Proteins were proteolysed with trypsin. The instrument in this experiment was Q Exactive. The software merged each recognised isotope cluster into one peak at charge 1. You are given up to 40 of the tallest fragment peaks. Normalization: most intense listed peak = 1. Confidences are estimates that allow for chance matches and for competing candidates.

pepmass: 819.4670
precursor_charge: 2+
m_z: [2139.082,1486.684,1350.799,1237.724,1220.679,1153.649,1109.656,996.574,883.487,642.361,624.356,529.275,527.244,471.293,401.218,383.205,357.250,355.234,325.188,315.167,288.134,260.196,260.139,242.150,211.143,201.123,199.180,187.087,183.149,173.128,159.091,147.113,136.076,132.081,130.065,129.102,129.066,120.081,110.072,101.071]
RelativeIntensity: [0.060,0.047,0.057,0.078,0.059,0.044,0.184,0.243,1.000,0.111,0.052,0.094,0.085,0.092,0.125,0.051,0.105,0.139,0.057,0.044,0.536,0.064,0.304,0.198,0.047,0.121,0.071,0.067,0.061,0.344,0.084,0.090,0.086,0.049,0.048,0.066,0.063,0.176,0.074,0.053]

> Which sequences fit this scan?
TWLQLIPESVNPLK
Reliability: very strong
Close rivals: none in contention

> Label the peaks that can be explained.
- y8, 883.487
- b2, 288.134
- a2, 260.139
- y9, 996.574
- internal LQ, 242.150
- y10, 1109.656
- internal LQL, 355.234
- b3, 401.218
- b5, 642.361
- y3, 357.250
- b4, 529.275
- y4, 471.293
- y1, 147.113
- internal PESVN, 527.244
- W immonium, 159.091
- y11, 1237.724
- y1-H2O, 129.102
- y2, 260.196
- internal IP-CO, 183.149
- y11-NH3, 1220.679
- internal NPL, 325.188
- y12, 1350.799
- Q immonium, 101.071
- b5-H2O, 624.356
- b3-H2O, 383.205
- internal IP, 211.143